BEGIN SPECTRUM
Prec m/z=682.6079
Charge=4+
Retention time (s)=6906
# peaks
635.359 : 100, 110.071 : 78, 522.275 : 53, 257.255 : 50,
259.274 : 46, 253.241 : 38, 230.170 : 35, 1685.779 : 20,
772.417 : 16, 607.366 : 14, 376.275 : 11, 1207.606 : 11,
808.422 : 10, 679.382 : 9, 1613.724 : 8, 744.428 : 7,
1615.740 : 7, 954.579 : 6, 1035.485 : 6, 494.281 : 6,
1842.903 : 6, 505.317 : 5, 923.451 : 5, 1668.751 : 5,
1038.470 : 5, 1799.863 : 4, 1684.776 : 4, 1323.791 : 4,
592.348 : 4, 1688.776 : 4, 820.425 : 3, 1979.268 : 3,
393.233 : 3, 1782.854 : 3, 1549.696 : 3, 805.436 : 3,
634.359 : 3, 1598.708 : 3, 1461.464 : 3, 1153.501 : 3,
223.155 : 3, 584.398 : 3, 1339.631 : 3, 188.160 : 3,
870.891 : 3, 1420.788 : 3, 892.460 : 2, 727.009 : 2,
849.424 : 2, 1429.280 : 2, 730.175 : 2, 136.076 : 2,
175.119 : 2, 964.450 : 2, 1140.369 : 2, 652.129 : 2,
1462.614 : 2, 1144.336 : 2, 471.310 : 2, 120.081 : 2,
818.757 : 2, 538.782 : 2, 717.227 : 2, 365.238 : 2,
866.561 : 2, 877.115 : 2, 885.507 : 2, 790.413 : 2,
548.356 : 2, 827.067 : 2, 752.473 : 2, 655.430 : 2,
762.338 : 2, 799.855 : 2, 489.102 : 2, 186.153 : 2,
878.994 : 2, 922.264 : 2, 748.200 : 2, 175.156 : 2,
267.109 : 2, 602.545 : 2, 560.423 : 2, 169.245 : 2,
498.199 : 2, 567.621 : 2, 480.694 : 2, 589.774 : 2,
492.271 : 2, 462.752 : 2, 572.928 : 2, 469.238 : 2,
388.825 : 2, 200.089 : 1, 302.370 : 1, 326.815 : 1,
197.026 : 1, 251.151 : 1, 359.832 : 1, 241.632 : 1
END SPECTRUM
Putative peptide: [TMT6plex]-YELHIAGGFK[TMT6plex]DDDESSEK[TMT6plex]
Match confidence: confident
Molecular formula: C112[13C]12H190N25[15N]3O40; Theoretical neutral mass: 2726.4008 Da; Error: +0.6 ppm; Bonds covered: 13 of 17; Protein: Protein N-terminal asparagine amidohydrolase (MGAL_10B020285, A0A8B6F376); Species: Mytilus galloprovincialis; Order taken from the database: A6-K10
Assigned peaks:
110.071 immonium H
120.081 immonium F
136.076 immonium Y
223.155 internal LH-CO
230.170 cleaved tag
251.151 internal LH
365.238 a1
376.275 y1
393.233 b1
494.281 a2
505.317 y2
522.275 b2
592.348 y3
607.366 a3
635.359 b3
679.382 y4
744.428 a4
772.417 b4
790.413 y5-H2O
808.422 y5
885.507 b5
923.451 y6
1038.470 y7
1153.501 y8
1842.903 y13

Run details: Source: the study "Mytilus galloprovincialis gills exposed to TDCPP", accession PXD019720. Source organism: Mytilus galloprovincialis. Recorded for this sample: run type: fraction series; material: gills; mixed conditions: control, solvent control (acetone) and TDCPP 10 µg/L at 7 and 28 days; extract: high pH reversed-phase peptide fraction; fraction: fraction 4. Enzyme: trypsin. MS/MS acquired on LTQ Orbitrap Elite.